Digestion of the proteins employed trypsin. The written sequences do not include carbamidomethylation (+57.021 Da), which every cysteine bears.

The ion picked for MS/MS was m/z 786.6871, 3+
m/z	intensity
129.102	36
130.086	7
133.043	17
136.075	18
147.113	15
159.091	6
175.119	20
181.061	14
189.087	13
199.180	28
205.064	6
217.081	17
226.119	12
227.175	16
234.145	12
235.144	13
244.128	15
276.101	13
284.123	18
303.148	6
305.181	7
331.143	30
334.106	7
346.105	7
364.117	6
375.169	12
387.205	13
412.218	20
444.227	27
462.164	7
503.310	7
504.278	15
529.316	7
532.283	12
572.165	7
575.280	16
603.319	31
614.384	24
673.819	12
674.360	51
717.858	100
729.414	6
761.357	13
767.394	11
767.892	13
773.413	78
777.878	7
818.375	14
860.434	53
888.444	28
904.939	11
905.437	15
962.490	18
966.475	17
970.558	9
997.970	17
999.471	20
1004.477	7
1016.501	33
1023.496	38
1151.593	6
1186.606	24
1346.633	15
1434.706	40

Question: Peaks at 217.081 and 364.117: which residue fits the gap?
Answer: The gap is 147.036, which matches methionine (M) with oxidation, residue mass 147.035.

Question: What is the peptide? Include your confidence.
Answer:
1) DTM[Oxidation]GEM[Oxidation]QVPADKYWAAQTQR [0.99]

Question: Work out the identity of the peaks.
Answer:
136.075	immonium Y
159.091	immonium W
175.119	y1
189.087	a2
217.081	b2
284.123	internal PAD
334.106	internal M[Oxidation]GE
346.105	b3-18
364.117	b3
375.169	internal M[Oxidation]QV
412.218	internal PADK
462.164	internal GEM[Oxidation]Q
532.283	y4
575.280	internal PADKY
603.319	y5
674.360	y6
717.858	y12(2+)
761.357	internal PADKYW
767.394	y13(2+)
767.892	y13(2+)+i
860.434	y7
904.939	y15(2+)
905.437	y15(2+)+i
997.970	y17(2+)
1023.496	y8
1151.593	y9
1434.706	y12

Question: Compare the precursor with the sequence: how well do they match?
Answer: Calculation gives m/z 786.6878, hence an error of -0.9 ppm.

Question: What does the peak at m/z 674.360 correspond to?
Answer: m/z 674.360: y6, the last 6 residues (AAQTQR), charge 1+.

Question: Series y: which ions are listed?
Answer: y1, y4, y5, y6, y7, y8, y9, y12, y13, y15 and y17.